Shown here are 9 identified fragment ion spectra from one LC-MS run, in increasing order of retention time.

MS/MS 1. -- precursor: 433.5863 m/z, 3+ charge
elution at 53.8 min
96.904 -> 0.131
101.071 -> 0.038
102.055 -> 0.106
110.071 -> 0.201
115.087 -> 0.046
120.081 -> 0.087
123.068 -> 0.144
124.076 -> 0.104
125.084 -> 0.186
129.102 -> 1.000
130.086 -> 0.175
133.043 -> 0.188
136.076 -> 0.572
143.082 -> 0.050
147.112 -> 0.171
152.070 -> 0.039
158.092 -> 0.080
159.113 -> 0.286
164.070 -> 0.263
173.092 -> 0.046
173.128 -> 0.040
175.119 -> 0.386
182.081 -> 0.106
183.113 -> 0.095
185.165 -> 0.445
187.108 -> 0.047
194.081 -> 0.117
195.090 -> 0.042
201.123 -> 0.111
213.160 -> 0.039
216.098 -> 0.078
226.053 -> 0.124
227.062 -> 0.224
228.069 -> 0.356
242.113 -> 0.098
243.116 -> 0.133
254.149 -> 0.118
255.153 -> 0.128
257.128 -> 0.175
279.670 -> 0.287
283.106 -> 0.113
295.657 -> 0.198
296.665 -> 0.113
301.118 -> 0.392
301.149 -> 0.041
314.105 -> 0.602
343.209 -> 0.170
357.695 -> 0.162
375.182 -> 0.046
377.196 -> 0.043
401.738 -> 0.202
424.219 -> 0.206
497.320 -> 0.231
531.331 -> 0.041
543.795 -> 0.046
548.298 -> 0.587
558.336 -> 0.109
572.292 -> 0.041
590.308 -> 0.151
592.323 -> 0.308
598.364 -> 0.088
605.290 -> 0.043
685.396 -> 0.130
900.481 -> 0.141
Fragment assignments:
y1-H2O 129.102
a2 185.165
y4 497.320
y1-NH3 130.086
y1 147.112
y6++ 343.209
y8 900.481
y6 685.396
y5 598.364
y10++ 543.795
b2 213.160
ID: VISVNTSTPPRK (high)

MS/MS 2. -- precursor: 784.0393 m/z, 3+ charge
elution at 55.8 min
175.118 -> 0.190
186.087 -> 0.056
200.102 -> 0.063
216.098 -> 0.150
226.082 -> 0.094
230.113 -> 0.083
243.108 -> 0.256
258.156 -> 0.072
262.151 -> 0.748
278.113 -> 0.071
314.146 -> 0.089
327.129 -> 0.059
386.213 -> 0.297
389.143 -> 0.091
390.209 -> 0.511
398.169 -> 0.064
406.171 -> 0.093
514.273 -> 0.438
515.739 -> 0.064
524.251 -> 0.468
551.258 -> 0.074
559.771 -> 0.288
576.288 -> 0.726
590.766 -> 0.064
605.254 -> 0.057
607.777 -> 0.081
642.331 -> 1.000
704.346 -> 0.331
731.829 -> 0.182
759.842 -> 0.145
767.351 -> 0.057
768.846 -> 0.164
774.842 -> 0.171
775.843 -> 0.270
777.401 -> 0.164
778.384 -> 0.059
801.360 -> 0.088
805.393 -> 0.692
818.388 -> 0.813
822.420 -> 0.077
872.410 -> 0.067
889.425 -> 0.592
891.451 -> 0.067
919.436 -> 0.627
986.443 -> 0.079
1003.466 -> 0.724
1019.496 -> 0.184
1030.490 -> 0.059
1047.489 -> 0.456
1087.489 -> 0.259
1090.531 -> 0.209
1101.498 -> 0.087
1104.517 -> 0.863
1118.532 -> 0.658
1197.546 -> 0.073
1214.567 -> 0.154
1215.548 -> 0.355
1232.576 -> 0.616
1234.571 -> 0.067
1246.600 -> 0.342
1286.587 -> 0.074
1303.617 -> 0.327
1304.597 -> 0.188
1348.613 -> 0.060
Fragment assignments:
b5 642.331
y9 1104.517
y6 818.388
y2 262.151
y4 576.288
y8 1003.466
b6 805.393
b9 1118.532
b7 919.436
y10 1232.576
y7 889.425
y3 390.209
b8++ 524.251
b8 1047.489
b4 514.273
y10-NH3 1215.548
b10 1246.600
y5 704.346
y11 1303.617
b3 386.213
b9++ 559.771
y9-NH3 1087.489
int NQ 243.108
a9 1090.531
y1 175.118
a8 1019.496
a6 777.401
y10-H2O 1214.567
int TN 216.098
int QYN 406.171
int NQA 314.146
y6-NH3 801.360
b9-NH3 1101.498
int TQ 230.113
y8-NH3 986.443
b9-NH3++ 551.258
y11-NH3 1286.587
b2 258.156
int YN 278.113
b8-NH3++ 515.739
int QA 200.102
int NA 186.087
ID: RTQQQYNQAQTNANQWQSR (very high)

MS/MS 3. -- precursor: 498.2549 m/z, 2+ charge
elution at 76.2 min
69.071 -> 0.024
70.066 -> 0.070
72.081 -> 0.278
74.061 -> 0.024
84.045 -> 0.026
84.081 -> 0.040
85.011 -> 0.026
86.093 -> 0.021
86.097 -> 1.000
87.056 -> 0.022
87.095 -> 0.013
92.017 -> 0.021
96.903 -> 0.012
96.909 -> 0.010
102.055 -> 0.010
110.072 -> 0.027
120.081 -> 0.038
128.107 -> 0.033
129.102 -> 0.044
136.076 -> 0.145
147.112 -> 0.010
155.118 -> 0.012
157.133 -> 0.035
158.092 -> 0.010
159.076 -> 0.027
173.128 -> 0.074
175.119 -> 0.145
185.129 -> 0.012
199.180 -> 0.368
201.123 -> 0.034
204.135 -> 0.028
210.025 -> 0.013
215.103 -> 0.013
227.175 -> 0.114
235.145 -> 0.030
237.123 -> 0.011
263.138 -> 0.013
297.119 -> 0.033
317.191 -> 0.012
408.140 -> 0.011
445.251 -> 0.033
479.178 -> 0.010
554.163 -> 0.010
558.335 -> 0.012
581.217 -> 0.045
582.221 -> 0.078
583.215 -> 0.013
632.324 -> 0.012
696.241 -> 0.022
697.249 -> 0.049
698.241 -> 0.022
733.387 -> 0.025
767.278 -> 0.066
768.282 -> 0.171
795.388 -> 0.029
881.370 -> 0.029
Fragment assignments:
immonium L/I 86.097
immonium V 72.081
immonium Y 136.076
a2 173.128
y1-H2O 129.102
immonium K-NH3 84.081
int AL-CO 157.133
b2 201.123
y7 795.388
y2 204.135
immonium E-H2O 84.045
immonium T 74.061
y6 632.324
int AL 185.129
int YED 408.140
y1 147.112
int YEDA 479.178
immonium E 102.055
ID: VTYEDALGK (high)

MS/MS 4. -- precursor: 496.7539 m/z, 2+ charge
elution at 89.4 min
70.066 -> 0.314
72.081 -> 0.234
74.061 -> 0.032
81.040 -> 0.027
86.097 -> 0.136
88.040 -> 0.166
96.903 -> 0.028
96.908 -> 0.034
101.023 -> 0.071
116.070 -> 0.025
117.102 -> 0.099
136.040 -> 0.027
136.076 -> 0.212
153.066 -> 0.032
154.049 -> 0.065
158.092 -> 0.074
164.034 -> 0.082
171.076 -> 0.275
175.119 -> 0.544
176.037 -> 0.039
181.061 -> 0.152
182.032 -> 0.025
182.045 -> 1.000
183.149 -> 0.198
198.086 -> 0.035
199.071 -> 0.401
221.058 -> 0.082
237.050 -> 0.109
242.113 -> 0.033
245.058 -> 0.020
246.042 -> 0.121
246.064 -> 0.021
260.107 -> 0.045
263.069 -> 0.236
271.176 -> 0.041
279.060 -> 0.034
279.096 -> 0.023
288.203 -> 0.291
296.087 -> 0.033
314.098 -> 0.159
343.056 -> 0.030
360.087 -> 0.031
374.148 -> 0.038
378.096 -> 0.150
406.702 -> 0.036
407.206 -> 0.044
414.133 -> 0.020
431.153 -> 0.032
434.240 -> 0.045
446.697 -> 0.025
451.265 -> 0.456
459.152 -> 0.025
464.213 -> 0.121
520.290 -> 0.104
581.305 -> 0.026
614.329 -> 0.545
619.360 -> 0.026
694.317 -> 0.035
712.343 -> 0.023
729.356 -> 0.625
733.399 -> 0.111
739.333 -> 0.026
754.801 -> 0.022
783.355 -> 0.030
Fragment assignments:
y1 175.119
immonium V 72.081
immonium L/I 86.097
y6 733.399
y4 520.290
y1-NH3 158.092
b2 260.107
y3 407.206
b3 374.148
immonium T 74.061
y5 619.360
ID: VC[+57.0215]NVLTMR (very high)
Likely interfering peptide: DM[+15.9949]DYYLR, charge 2, m/z 496.21; its peaks: b2 263.069, y2 288.203, b3 378.096, y3 451.265, y4 614.329, y5 729.356

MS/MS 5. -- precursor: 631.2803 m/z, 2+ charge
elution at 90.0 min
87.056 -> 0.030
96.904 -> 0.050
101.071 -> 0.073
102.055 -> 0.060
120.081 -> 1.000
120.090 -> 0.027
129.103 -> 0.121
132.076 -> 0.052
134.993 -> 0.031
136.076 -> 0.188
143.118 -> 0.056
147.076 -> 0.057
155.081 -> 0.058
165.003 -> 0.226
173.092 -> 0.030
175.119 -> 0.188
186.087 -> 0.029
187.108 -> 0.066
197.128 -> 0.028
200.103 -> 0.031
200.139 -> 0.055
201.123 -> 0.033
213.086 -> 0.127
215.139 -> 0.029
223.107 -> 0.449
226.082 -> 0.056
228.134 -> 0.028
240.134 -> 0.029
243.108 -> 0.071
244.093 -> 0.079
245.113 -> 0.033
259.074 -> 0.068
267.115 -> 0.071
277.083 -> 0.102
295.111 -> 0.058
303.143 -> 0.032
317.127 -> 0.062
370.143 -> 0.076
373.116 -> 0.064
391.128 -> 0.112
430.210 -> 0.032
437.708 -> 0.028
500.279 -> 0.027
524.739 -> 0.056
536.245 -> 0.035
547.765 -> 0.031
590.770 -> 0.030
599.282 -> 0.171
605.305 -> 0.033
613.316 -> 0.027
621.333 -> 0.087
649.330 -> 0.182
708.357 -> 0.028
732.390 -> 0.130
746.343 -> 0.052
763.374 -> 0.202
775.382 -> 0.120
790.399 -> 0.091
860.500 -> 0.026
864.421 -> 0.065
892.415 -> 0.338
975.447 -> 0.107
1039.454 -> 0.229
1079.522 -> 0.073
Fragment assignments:
immonium F 120.081
y2 223.107
b7 892.415
b8 1039.454
b6 763.374
immonium Y 136.076
b5 649.330
p-CH4SO++ 599.282
int NEM[+15.9949] 391.128
b8-CH4SO 975.447
int EM[+15.9949] 277.083
a5 621.333
int NE 244.093
y3 370.143
int M[+15.9949]F-CO 267.115
int EM[+15.9949]-H2O 259.074
a7 864.421
int NEM[+15.9949]-H2O 373.116
immonium E 102.055
int M[+15.9949]F 295.111
int NE-H2O 226.082
int IN-CO 200.139
b6-NH3 746.343
b4 536.245
b2-NH3 303.143
immonium N 87.056
int TI 215.139
b7-H2O++ 437.708
int TI-H2O 197.128
int IN 228.134
ID: YRDTINEM[+15.9949]FG (very high)

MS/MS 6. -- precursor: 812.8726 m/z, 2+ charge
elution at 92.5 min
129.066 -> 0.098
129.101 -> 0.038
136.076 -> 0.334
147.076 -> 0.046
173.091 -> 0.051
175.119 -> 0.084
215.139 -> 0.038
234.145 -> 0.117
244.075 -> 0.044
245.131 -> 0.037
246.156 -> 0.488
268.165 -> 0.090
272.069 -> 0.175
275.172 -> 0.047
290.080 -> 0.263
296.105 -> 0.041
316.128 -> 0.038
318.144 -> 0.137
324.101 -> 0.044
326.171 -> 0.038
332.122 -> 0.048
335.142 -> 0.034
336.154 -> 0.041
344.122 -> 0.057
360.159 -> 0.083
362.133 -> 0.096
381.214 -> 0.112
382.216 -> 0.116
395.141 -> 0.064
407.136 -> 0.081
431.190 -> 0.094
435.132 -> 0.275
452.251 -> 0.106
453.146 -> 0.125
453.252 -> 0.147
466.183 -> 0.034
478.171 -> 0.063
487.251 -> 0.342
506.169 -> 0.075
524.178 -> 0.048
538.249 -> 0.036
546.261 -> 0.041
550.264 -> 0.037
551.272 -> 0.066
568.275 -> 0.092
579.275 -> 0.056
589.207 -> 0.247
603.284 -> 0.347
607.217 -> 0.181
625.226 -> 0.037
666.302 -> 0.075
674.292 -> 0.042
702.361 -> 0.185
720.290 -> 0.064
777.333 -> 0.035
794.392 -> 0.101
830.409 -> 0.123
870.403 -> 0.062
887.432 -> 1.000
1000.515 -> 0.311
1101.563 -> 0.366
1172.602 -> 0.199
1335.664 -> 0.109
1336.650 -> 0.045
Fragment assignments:
y9 887.432
y2 246.156
y11 1101.563
y6 603.284
immonium Y 136.076
y10 1000.515
b3-H2O 435.132
b2 290.080
y12 1172.602
b5-H2O 607.217
b2-H2O 272.069
int YAT-H2O 318.144
b3 453.146
y8 830.409
y13 1335.664
y1 175.119
b4-H2O 506.169
int C[+57.0215]YA 395.141
y9-NH3 870.403
int AT 173.091
b4 524.178
int C[+57.0215]Y 324.101
int C[+57.0215]Y-CO 296.105
y5 546.261
int YAT 336.154
int TI 215.139
b5 625.226
ID: EC[+57.0215]YATIGQVGNADAR (very high)

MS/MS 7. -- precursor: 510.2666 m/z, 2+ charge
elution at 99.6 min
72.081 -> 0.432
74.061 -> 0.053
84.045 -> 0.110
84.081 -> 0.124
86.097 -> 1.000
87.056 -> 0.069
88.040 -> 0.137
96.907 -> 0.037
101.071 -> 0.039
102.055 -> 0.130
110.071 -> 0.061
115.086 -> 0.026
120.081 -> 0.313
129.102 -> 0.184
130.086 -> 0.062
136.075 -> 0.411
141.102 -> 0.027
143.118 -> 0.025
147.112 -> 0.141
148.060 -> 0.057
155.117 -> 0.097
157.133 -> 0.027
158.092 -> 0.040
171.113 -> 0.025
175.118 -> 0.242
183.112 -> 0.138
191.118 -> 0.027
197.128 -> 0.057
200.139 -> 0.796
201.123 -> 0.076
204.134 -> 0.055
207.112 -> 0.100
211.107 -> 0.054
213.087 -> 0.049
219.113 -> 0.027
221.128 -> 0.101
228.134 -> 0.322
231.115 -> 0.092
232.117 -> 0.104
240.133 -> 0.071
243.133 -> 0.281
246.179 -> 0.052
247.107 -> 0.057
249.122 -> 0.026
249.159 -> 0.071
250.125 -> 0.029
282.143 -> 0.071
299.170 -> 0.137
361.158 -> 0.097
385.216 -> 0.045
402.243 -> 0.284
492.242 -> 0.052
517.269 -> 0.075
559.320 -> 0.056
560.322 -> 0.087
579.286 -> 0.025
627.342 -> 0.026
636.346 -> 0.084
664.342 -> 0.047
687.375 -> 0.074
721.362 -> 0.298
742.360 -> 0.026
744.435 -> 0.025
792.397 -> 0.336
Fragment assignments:
immonium L/I 86.097
a2 200.139
immonium V 72.081
y8 792.397
b2 228.134
immonium F 120.081
y7 721.362
y4 402.243
y1 175.118
b3 299.170
immonium D 88.040
y5 517.269
b3-NH3 282.143
a1 87.056
b2-NH3 211.107
y6 664.342
y4-NH3 385.216
y1-NH3 158.092
int VA 171.113
int VA-CO 143.118
ID: NLAGFDGVAR (very high)

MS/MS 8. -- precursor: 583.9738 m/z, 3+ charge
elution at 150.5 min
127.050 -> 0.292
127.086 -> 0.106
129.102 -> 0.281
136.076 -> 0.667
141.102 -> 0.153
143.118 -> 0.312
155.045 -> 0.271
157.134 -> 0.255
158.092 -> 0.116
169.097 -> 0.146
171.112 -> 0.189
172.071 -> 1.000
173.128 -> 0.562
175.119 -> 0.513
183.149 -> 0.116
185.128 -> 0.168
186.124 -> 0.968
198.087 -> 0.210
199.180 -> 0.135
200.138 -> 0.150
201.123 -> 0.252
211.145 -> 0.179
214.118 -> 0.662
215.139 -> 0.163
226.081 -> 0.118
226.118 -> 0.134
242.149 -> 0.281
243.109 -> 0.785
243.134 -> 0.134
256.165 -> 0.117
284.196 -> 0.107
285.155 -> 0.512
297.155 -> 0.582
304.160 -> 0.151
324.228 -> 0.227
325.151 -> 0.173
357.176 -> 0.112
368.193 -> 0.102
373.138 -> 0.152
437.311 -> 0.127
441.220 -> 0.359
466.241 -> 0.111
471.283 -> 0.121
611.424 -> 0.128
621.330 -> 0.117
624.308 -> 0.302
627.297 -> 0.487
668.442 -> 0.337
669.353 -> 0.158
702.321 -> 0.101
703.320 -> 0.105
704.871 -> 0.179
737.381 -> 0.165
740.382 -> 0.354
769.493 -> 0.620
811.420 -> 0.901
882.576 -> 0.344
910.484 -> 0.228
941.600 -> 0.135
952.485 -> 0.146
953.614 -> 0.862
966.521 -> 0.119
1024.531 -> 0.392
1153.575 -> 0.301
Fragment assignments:
b2 172.071
y6 811.420
b3 243.109
y1 175.119
int NAV 285.155
y4 627.297
y8 1024.531
y3 441.220
y5 740.382
y9 1153.575
int AVA 242.149
b2-NH3 155.045
y7 910.484
y12++ 704.871
b4-NH3 325.151
y11++ 669.353
y2 304.160
b3-NH3 226.081
int AAL 256.165
y1-NH3 158.092
int LEN 357.176
b6-H2O 466.241
int VAL 284.196
ID: GNAVAALENVALWHER (very high)

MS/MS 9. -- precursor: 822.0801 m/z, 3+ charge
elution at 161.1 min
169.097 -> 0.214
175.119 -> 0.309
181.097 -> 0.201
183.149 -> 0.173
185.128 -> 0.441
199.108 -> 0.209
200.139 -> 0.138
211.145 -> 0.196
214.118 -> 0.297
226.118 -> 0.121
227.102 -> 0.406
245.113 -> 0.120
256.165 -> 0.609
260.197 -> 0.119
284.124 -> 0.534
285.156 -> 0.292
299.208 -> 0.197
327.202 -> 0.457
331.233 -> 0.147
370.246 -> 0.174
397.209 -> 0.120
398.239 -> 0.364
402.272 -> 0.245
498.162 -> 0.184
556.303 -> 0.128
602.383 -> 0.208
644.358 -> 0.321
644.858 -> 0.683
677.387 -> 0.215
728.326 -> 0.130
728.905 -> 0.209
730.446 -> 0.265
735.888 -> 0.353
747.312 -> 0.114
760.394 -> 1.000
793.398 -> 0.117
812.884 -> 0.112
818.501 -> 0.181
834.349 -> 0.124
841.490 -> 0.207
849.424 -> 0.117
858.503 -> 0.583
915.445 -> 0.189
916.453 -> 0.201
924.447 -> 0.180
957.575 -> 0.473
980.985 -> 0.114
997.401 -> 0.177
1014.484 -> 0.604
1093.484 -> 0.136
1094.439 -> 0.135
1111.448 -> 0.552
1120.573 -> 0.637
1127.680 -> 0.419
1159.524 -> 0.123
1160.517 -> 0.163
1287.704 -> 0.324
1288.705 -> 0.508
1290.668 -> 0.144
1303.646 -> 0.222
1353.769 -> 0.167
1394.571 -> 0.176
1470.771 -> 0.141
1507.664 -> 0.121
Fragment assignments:
int AAI 256.165
y8 858.503
b10 1111.448
int PEG 284.124
y9 957.575
y11 1127.680
b2-NH3 227.102
int GLVQ 398.239
y7 730.446
y4 402.272
y13++ 677.387
y6 602.383
y8-NH3 841.490
b9 997.401
b13 1394.571
y13 1353.769
y3 331.233
b10-NH3 1094.439
b8 834.349
b2-H2O 226.118
b14 1507.664
int PEGL 397.209
y2 260.197
b7 747.312
ID: KDETGSESYNPEGLVQQTVAAIK (very high)

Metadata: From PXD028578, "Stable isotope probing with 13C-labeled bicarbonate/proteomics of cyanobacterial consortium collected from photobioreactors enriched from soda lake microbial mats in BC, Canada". The biological material was derived from Phormidium sp. OSCR. Sample details: material: cell pellet; treatment: 13C-bicarbonate (2% 13C); setting: stirred photobioreactor, 16:8 h light:dark. Enzyme: trypsin. Acquisition details: instrument Q Exactive, fragmentation HCD.